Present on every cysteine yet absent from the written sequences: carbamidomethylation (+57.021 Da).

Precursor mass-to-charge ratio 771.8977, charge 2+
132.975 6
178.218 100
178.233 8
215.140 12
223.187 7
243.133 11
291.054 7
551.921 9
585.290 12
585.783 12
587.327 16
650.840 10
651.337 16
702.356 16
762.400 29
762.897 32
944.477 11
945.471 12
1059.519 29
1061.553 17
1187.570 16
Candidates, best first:
1. EILQDK(+114.04)DGLNQR: very high
Modifications: a diglycine remnant of ubiquitin on K6
Elemental formula: C63H107N21O24
Explained intensity: 46%
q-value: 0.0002
Protein: Nucleolar protein 6 (NOL6, Q9H6R4)
Position in protein: 187-198
Organism: Homo sapiens
Neutral mass: 1541.781 Da
Explained peaks:
587.327,y5+
702.356,y6+
944.477,y7+
1059.519,y8+
1187.570,y9+
650.840,y10++
243.133,b2+
585.290,y9-H2O++
585.783,y9-NH3++
215.140,a2+
762.897,precursor-H2O++

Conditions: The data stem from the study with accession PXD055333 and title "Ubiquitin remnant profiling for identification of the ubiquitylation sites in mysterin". This sample is of Homo sapiens origin. The sample: strain: HEK293T; material: cells; genotype: mysterin wild type overexpression; extract: K-ε-GG ubiquitin remnant peptide enrichment. The digesting enzyme was trypsin. Run on Orbitrap Fusion Lumos, fragmented with HCD.